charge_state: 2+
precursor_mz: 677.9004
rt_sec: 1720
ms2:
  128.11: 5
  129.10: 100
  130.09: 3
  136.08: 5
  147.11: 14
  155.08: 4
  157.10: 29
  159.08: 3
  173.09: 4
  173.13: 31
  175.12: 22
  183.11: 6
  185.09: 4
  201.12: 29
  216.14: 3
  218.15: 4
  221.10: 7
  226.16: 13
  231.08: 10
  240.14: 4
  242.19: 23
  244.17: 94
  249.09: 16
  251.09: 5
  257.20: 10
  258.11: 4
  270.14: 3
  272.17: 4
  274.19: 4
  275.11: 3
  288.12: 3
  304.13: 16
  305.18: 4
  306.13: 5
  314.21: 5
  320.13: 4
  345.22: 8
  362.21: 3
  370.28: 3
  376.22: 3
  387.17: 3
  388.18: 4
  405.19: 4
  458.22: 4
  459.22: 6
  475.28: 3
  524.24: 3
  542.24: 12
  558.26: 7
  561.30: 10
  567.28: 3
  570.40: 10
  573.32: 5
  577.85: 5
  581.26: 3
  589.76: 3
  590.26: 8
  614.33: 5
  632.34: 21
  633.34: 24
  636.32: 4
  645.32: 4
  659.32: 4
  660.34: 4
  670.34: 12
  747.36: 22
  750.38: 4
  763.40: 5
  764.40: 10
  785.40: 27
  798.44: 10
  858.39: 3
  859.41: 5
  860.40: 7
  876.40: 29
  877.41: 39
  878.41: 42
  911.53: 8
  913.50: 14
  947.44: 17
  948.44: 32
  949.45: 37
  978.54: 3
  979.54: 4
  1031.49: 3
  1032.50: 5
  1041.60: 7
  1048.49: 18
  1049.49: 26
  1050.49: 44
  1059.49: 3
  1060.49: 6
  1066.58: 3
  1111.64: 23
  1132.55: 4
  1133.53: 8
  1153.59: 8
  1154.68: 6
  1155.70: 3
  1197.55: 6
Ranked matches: {"SILKKPDLTDPK": 0.99}
Modifications: none; Elemental formula: C61H107N15O19; Theoretical neutral mass: 1353.7868 Da; Matched intensity: 36%; Backbone bonds with an ion: 7 of 11; Residues whose order the peaks leave open: S1-I2, P6-D7, L8-D10
Ions assigned: {"147.11": "y1", "244.17": "y2", "573.32": "y5", "785.40": "y7", "913.50": "y8", "1041.60": "y9", "1154.68": "y10", "577.85": "y10++", "201.12": "b2", "314.21": "b3", "570.40": "b5", "1111.64": "b10", "129.10": "y1-H2O", "130.09": "y1-NH3", "226.16": "y2-H2O", "670.34": "y6-H2O", "183.11": "b2-H2O", "173.13": "a2", "370.28": "internal LKK", "542.24": "internal PDLTD"}

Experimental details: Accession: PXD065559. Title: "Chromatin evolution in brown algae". Conditions of this sample: organism: Undaria pinnatifida; medium: Provasoli enriched seawater; extract: acid-extracted histones, in-gel trypsin digest; method: Orbitrap Astral, data-dependent acquisition. The proteins were cleaved with trypsin. How were the ions fragmented? By HCD.